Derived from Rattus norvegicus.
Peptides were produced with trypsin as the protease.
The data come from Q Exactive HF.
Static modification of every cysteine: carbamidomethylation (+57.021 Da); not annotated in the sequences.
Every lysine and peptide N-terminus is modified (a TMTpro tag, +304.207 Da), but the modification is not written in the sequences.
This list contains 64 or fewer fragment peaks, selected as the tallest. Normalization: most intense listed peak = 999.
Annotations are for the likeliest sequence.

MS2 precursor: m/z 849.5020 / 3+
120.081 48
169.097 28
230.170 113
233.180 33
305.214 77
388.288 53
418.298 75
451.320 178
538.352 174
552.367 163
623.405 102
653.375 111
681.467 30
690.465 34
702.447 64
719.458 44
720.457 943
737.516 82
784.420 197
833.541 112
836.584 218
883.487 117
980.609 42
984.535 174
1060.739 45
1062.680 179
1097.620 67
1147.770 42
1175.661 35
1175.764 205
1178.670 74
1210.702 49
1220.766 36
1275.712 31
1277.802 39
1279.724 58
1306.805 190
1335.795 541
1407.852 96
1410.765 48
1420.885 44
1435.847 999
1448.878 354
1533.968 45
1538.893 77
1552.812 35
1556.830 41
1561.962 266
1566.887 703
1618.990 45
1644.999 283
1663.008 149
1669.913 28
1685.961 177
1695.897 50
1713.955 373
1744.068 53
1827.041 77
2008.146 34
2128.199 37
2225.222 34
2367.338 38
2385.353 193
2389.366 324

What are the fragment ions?
y1	451.320
y2	552.367
y3	623.405
y4	720.457
y5	833.541
y6	980.609
b1	737.516
b2	836.584
b4	1062.680
b5	1175.764
b6	1306.805
b7	1435.847
b8	1566.887
b9	1713.955
b10	1827.041
y4-H2O	702.447
a5	1147.770
a7	1407.852
a8	1538.893
a9	1685.961
int(PA)	169.097
imm. F	120.081
intact tag	305.214

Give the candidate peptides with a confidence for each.
KVPELMEMFLPATK (prob. 99%)

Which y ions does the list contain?
y1, y2, y3, y4, y5 and y6.